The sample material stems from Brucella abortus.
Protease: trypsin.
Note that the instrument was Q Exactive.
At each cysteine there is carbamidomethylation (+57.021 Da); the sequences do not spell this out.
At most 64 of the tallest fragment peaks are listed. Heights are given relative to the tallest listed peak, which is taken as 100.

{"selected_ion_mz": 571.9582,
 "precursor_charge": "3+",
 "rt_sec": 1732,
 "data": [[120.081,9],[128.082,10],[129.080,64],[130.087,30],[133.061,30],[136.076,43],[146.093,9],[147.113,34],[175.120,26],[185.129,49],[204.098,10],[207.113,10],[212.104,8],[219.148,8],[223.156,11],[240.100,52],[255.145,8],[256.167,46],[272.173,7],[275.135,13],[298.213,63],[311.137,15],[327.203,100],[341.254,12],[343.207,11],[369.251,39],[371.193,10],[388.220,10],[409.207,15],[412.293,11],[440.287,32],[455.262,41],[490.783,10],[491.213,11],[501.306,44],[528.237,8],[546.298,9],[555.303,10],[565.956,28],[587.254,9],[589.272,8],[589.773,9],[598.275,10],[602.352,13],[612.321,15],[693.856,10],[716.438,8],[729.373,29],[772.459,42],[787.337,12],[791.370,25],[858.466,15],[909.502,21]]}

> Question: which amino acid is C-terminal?
Lysine [K].

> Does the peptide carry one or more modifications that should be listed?
No, none to report.

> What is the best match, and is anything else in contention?
QQAYNEAHGITPASVK, probability 99%

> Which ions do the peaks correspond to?
b2-NH3+	240.100
y5+	501.306
imm. Y	136.076
y8+	772.459
y9++	455.262
y1+	147.113
y1-NH3+	130.087
y14++	729.373
parent-H2O+++	565.956
y12++	612.321
b3-NH3+	311.137
y6+	602.352
b7-H2O+	787.337
b9-H2O++	491.213
y11++	555.303
y10++	490.783
y13++	693.856
b11-H2O++	598.275
b5-H2O+	587.254
y11-H2O++	546.298

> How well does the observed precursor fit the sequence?
The m/z calculates to 571.9567, so the error is +2.7 ppm.

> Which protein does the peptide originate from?
UvrABC system protein B (uvrB, Q57C02), residues 723 to 738.